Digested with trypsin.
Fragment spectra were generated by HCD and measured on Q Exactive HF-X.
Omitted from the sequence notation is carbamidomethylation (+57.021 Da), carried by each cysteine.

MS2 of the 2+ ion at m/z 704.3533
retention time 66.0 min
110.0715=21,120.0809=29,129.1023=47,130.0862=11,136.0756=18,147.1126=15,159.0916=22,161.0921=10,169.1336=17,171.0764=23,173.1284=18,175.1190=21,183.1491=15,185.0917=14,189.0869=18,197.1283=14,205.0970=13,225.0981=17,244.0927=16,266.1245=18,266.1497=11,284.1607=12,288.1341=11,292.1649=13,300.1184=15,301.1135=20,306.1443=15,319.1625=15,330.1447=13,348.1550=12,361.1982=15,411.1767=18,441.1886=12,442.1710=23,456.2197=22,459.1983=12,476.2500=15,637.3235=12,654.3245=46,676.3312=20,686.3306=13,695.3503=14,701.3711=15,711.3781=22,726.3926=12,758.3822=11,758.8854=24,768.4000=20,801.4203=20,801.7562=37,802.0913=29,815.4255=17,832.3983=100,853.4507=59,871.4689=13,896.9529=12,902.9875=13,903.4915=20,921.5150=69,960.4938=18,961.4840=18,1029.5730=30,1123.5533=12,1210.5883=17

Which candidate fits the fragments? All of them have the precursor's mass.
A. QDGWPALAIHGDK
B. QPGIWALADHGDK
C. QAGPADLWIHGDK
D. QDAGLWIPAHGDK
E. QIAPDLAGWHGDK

A, which is QDGWPALAIHGDK.

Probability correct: 98%
Ions assigned:
110.0715  H immonium
129.1023  y1-H2O
130.0862  y1-NH3
147.1126  y1
159.0916  W immonium
244.0927  b2
301.1135  b3
319.1625  y3
456.2197  y4
695.3503  precursor-H2O^2
921.5150  y9